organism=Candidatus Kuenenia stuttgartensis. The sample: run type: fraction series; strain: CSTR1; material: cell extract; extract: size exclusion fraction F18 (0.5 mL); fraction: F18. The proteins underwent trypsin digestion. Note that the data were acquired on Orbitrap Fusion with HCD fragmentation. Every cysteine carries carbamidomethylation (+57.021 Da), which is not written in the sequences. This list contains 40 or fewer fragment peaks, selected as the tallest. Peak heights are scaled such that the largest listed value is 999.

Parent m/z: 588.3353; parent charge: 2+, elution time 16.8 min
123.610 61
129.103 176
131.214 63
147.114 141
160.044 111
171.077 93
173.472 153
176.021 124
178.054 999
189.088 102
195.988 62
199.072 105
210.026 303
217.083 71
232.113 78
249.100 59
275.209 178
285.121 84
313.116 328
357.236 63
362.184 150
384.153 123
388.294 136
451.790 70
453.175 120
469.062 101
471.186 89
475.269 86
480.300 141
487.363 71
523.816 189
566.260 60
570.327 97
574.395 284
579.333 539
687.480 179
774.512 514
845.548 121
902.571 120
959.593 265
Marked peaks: 147.114: y1, 275.209: y2, 388.294: y3, 487.363: y4, 574.395: y5, 687.480: y6, 774.512: y7, 845.548: y8, 902.571: y9, 451.790: y9++, 959.593: y10, 480.300: y10++, 523.816: y11++, 217.083: b2, 129.103: y1-H2O, 199.072: b2-H2O, 313.116: b4-H2O, 384.153: b5-H2O, 471.186: b6-H2O, 189.088: a2, 579.333: p-H2O++
Best hit: ESGGASLSVLKK
Confidence: firm, 99%
PTMs: none
Molecular formula: C50H90N14O18
Mass error: +0.3 ppm
Share of listed intensity explained: 58%
Bonds covered: 11 of 11
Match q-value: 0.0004
Residues whose order the peaks leave open: none